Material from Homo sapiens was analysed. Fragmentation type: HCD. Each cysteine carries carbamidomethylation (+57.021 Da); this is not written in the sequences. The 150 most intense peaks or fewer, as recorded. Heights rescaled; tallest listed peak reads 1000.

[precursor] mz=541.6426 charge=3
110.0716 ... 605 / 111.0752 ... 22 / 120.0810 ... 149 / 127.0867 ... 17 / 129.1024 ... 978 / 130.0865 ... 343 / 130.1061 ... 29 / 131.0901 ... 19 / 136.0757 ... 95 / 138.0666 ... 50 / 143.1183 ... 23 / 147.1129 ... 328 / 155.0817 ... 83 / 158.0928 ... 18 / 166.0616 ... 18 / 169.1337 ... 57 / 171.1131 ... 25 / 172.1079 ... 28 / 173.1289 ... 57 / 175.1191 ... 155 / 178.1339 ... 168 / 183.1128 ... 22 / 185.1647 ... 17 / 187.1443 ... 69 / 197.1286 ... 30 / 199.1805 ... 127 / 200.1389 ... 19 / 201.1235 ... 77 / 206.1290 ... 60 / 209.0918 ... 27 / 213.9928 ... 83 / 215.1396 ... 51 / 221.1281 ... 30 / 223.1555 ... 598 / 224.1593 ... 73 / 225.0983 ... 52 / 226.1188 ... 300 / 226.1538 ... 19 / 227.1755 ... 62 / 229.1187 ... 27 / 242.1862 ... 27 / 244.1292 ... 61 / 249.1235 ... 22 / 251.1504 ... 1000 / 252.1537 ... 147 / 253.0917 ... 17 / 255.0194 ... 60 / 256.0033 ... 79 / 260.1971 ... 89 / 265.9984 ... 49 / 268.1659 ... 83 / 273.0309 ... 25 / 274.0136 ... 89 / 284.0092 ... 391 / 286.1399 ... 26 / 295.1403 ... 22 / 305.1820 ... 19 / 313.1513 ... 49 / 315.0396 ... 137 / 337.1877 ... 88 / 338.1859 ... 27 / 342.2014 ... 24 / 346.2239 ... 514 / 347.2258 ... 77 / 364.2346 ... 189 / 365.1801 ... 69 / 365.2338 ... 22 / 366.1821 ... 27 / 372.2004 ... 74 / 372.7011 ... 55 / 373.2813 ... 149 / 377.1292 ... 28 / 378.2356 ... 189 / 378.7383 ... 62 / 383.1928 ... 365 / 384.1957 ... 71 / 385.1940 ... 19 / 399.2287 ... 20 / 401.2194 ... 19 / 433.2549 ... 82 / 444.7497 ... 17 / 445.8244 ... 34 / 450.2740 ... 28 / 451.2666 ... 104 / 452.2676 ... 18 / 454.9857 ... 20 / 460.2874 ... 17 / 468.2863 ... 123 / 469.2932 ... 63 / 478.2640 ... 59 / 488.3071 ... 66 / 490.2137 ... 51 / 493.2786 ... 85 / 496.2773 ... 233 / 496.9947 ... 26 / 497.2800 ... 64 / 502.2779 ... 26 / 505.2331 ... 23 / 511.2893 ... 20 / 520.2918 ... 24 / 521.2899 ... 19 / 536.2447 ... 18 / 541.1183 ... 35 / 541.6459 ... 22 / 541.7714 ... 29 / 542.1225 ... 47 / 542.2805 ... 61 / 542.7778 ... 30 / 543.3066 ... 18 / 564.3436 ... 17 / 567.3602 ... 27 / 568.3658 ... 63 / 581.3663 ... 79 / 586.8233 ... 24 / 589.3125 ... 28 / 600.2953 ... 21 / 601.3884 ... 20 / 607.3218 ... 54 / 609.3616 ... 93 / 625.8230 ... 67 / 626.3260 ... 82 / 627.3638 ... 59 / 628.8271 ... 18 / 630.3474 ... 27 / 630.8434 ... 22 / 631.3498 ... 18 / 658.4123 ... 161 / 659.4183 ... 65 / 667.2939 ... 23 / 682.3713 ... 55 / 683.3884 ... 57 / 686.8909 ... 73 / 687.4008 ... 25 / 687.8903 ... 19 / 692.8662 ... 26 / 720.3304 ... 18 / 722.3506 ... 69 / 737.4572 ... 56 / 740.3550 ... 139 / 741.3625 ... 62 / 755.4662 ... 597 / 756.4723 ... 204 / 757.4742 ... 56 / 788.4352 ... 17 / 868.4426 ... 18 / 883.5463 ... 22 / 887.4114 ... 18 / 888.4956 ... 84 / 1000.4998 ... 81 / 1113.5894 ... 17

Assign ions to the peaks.
110.0716 [Imm-H]; 111.0752 [Imm-H isotope]; 127.0867 [int PG-CO]; 129.1024 [y1-H2O+]; 130.0865 [y1-NH3+]; 130.1061 [y1-H2O+ isotope]; 131.0901 [y1-NH3+ isotope]; 143.1183 [int GL-CO]; 147.1129 [y1+]; 155.0817 [int PG]; 171.1131 [int GL]; 173.1289 [int IS-CO]; 183.1128 [int IS-H2O]; 187.1443 [y3++]; 199.1805 [int LI-CO]; 201.1235 [int IS]; 223.1555 [a2+]; 224.1593 [a2+ isotope]; 226.1538 [int KP]; 227.1755 [int LI]; 229.1187 [int LD]; 242.1862 [y2-H2O+]; 244.1292 [int DK]; 251.1504 [b2+]; 252.1537 [b2+ isotope]; 260.1971 [y2+]; 268.1659 [int PGL]; 286.1399 [int GLD]; 342.2014 [int LDL]; 346.2239 [b3-H2O+]; 347.2258 [b3-H2O+ isotope]; 364.2346 [b3+]; 373.2813 [y3+]; 377.1292 [int SSSD]; 378.2356 [y7++]; 378.7383 [y7++ isotope]; 383.1928 [int PGLD]; 384.1957 [int PGLD isotope]; 433.2549 [b4-H2O+]; 451.2666 [b4+]; 452.2676 [b4+ isotope]; 488.3071 [y4+]; 496.2773 [int PGLDL]; 497.2800 [int PGLDL isotope]; 520.2918 [b5-H2O+]; 541.6459 [precursor+++]; 543.3066 [y10++]; 586.8233 [y11++]; 601.3884 [y5+]; 607.3218 [b6-H2O+]; 609.3616 [int PGLDLL]; 625.8230 [b12++]; 626.3260 [b12++ isotope]; 630.3474 [y12++]; 630.8434 [y12++ isotope]; 631.3498 [y12++ 2nd isotope]; 658.4123 [y6+]; 659.4183 [y6+ isotope]; 682.3713 [b13++]; 686.8909 [y13++]; 722.3506 [b7-H2O+]; 737.4572 [y7-H2O+]; 740.3550 [b7+]; 741.3625 [b7+ isotope]; 755.4662 [y7+]; 756.4723 [y7+ isotope]; 757.4742 [y7+ 2nd isotope]; 868.4426 [b8+]

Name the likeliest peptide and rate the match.
HLISSSDKPGLDLLK
ID confidence: high, 99%